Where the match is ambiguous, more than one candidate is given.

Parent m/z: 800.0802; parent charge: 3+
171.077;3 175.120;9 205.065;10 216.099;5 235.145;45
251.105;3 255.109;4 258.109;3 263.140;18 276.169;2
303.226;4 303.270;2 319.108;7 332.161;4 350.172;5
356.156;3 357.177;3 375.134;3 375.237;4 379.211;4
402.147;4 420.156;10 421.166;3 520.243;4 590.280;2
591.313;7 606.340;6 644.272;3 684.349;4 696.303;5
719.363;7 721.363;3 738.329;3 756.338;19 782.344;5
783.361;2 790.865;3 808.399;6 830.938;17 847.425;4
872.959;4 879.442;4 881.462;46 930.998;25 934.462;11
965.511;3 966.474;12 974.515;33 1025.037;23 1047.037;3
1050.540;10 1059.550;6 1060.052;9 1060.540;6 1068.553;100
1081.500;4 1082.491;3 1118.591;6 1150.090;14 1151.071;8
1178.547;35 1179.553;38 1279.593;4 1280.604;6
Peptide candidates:
#1 VYSTSVTGSREIK(prop)SQQSEVTR	90%
Mods: propionylation on K13
Chemical formula: C100H168N30O38
Theoretical neutral mass: 2397.2136 Da
Intensity explained: 62%
Bond coverage: 15 of 20
Stretches of unproven order: G8-I12, S17-E18
What each peak is:
175.120,y1
216.099,internal SQ
235.145,a2
251.105,internal YS
263.140,b2
276.169,y2
332.161,b3-H2O
350.172,b3
375.237,y3
520.243,b5-H2O
591.313,y5
719.363,y6
830.938,y14++
847.425,y7
872.959,y15-NH3++
881.462,y15++
930.998,y16++
934.462,y8
965.511,y17-H2O++
974.515,y17++
1025.037,y18++
1059.550,y19-H2O++
1060.052,y19-NH3++
1068.553,y19++
1118.591,y9
1150.090,y20++

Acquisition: The sample derives from Homo sapiens. Experimental condition: strain: U2OS; material: cells (histone gel bands from total extract). Protease used: trypsin. Measured on Q Exactive HF (HCD).